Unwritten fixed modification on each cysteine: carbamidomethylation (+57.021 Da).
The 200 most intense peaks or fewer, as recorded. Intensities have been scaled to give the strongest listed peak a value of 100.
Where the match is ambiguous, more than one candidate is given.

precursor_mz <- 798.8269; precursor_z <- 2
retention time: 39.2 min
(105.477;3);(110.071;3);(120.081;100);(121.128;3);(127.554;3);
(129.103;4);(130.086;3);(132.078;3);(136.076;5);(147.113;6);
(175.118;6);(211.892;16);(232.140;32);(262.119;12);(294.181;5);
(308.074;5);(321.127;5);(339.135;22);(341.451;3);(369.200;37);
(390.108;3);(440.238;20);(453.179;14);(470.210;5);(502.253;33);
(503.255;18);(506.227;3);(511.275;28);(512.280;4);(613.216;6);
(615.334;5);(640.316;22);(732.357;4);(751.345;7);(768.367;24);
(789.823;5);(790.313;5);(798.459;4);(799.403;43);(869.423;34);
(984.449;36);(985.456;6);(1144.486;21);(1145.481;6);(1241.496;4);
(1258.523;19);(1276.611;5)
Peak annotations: {"120.081": "imm F", "369.200": "y_3", "984.449": "y_9", "869.423": "y_8", "232.140": "y_2", "511.275": "y_5", "768.367": "y_7", "339.135": "b_2", "640.316": "y_6", "1144.486": "y_10", "440.238": "y_4", "1258.523": "y_11", "453.179": "b_3", "262.119": "internal FN", "751.345": "y_7-NH3", "1145.481": "y_10 iso1", "175.118": "y_1", "985.456": "y_9 iso1", "136.076": "imm Y", "789.823": "p-H2O++", "790.313": "p-NH3++", "321.127": "b_2-H2O", "512.280": "y_5 iso1", "1241.496": "y_11-NH3", "110.071": "imm H", "390.108": "internal NCD"}
Top candidate: [Formyl]-YFNCDTQEAAHGR - very likely
Formula: C66H93N21O24S
Theoretical neutral mass: 1595.6423 Da
Precursor error: -1.9 ppm
Intensity explained: 73%
Bond coverage: 11 of 12
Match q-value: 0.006
Residues the ladder does not order: Y1-F2

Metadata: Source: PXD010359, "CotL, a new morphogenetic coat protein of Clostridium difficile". Source organism: Clostridioides difficile 630. The study characterises CotL, a spore coat protein of Clostridioides difficile needed for assembly of the spore coat and exosporium. Shotgun proteomics of purified spores was used to identify spore proteins. Only one run, from strain 630 spores, is deposited here. Sample conditions: strain: 630; material: spores; extract: total spore proteins, urea 8 M. Protease for the digest: trypsin. For these measurements the instrument was Q Exactive HF and fragmentation was done by HCD.